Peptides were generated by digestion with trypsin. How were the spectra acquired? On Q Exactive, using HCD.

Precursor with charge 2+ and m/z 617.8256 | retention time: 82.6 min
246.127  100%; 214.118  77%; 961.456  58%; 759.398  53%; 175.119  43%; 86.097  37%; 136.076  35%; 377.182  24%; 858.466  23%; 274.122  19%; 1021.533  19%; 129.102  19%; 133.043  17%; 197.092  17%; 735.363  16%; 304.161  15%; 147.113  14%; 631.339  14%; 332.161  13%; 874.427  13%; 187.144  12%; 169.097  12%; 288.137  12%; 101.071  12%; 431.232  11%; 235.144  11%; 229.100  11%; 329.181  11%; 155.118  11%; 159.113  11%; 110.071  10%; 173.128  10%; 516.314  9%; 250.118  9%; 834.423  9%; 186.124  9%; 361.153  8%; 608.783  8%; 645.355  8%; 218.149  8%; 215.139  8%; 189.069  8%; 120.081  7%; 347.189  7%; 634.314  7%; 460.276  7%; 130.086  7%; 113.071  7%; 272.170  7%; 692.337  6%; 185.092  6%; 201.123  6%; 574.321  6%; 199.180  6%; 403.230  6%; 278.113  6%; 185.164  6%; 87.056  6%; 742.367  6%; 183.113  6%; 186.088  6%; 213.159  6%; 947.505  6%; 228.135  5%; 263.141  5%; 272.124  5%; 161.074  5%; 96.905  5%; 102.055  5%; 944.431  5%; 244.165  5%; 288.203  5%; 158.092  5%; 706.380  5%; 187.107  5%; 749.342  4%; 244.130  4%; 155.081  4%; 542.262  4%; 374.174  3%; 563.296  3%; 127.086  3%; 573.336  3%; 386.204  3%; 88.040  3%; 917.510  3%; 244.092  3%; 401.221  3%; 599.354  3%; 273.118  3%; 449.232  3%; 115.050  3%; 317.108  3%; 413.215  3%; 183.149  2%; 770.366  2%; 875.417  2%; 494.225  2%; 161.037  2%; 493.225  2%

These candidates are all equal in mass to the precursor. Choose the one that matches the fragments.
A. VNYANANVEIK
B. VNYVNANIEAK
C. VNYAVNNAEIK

B = VNYVNANIEAK. How many b and y ions match? 5 for A, 11 for B and 7 for C.

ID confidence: firm, 99%
Annotation: 86.097 imm(L/I), 87.056 imm(N), 102.055 imm(E), 129.102 y1-H2O, 130.086 y1-NH3, 136.076 imm(Y), 147.113 y1, 186.124 a2, 197.092 b2-NH3, 201.123 y2-NH3, 214.118 b2, 218.149 y2, 329.181 y3-H2O, 347.189 y3, 377.182 b3, 413.215 int NANI, 460.276 y4, 574.321 y5, 645.355 y6, 742.367 y7-NH3, 759.398 y7, 858.466 y8, 1021.533 y9